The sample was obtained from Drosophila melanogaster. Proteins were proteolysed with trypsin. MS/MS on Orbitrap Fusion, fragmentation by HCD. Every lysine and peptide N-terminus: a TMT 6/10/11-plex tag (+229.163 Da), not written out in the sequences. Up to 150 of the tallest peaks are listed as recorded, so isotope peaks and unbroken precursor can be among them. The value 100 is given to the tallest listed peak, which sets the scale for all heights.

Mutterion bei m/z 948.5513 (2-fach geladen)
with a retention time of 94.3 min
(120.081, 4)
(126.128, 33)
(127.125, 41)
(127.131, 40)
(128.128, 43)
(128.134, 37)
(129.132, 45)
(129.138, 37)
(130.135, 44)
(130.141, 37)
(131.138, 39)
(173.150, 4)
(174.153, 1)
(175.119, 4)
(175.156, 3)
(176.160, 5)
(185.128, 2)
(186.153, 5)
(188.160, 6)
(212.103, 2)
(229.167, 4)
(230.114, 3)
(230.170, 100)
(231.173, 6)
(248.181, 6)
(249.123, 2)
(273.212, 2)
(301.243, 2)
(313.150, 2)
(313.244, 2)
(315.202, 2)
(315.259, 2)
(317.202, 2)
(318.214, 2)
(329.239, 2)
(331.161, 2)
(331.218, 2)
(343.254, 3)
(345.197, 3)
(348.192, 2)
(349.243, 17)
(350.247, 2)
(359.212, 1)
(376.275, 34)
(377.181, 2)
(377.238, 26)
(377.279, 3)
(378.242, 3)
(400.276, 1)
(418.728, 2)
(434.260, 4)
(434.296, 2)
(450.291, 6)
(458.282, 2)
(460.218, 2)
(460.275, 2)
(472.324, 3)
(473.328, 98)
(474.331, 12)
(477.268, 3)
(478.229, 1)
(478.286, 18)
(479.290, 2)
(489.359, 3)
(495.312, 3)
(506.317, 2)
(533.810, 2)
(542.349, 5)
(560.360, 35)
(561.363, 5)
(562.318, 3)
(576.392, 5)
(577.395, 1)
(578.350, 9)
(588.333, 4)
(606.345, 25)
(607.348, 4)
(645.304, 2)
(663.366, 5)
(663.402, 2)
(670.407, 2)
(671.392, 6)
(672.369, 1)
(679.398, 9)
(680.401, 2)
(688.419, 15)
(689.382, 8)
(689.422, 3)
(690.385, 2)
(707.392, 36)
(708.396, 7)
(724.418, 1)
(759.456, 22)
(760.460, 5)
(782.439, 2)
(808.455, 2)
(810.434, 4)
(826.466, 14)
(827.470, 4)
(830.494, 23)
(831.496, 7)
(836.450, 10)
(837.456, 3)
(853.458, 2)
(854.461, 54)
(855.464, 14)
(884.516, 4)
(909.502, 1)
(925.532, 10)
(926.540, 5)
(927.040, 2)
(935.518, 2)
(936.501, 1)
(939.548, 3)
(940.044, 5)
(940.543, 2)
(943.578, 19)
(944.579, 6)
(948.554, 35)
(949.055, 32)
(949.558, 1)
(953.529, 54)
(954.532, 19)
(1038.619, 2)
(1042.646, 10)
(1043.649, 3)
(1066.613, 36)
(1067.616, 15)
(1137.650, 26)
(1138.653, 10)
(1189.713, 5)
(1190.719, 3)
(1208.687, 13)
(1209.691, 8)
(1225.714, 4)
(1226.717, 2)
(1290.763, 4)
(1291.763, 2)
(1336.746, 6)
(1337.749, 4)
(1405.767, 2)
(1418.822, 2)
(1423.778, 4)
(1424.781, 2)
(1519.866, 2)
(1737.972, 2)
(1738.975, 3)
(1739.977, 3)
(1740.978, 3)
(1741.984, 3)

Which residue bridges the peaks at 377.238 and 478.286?
The gap comes to 101.048. The residue that fits is threonine (T), residue mass 101.048.

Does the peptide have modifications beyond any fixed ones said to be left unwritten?
The answer is no.

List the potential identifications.
FTQTFVLAAQSPK
Posterior probability: 99%
Alternative assignments: none found

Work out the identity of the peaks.
120.08 imm. F, 126.13 tag reporter, 127.13 tag reporter, 127.13 tag reporter, 128.13 tag reporter, 128.13 tag reporter, 129.13 tag reporter, 129.14 tag reporter, 130.14 tag reporter, 130.14 tag reporter, 131.14 tag reporter, 185.13 int LA, 212.10 int TQ-H2O, 230.11 int TQ, 230.17 whole tag, 231.17 whole tag isotope, 249.12 int TF, 313.15 int QSP, 331.16 int TQT, 348.19 int TFV, 349.24 a1+, 350.25 a1+ isotope, 376.28 y1+, 377.18 int QTF, 377.24 b1+, 377.28 y1+ isotope, 378.24 b1+ isotope, 450.29 a2+, 460.28 b2-H2O+, 473.33 y2+, 474.33 y2+ isotope, 478.23 int TQTF, 478.29 b2+, 479.29 b2+ isotope, 542.35 y3-H2O+, 560.36 y3+, 561.36 y3+ isotope, 578.35 a3+, 588.33 b3-H2O+, 606.35 b3+, 607.35 b3+ isotope, 670.41 y4-H2O+, 671.39 y4-NH3+, 679.40 a4+, 680.40 a4+ isotope, 688.42 y4+, 689.38 b4-H2O+, 689.42 y4+ isotope, 690.39 b4-H2O+ isotope, 707.39 b4+, 708.40 b4+ isotope, 759.46 y5+, 760.46 y5+ isotope, 826.47 a5+, 827.47 a5+ isotope, 830.49 y6+, 831.50 y6+ isotope, 836.45 b5-H2O+, 837.46 b5-H2O+ isotope, 854.46 b5+, 855.46 b5+ isotope, 925.53 a6+, 926.54 a6+ isotope, 935.52 b6-H2O+, 936.50 b6-NH3+, 939.55 precursor-H2O++, 940.04 precursor-NH3++, 940.54 precursor-NH3++ isotope, 943.58 y7+, 944.58 y7+ isotope, 948.55 precursor++, 949.06 precursor++ isotope, 949.56 precursor++ 2nd isotope, 953.53 b6+, 954.53 b6+ isotope, 1038.62 a7+, 1042.65 y8+, 1043.65 y8+ isotope, 1066.61 b7+, 1067.62 b7+ isotope, 1137.65 b8+, 1138.65 b8+ isotope, 1189.71 y9+, 1190.72 y9+ isotope, 1208.69 b9+, 1209.69 b9+ isotope, 1290.76 y10+, 1291.76 y10+ isotope, 1336.75 b10+, 1337.75 b10+ isotope, 1405.77 b11-H2O+, 1418.82 y11+, 1423.78 b11+, 1424.78 b11+ isotope, 1519.87 y12+

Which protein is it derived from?
Rasputin (rin, Q9NH72), residues 106 to 118.

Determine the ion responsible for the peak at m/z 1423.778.
Peak at m/z 1423.778, assigned b11+: the first 11 residues (FTQTFVLAAQS), charge 1+.

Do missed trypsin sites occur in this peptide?
It has none.

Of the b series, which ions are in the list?
b1, b2, b3, b4, b5, b6, b7, b8, b9, b10 and b11.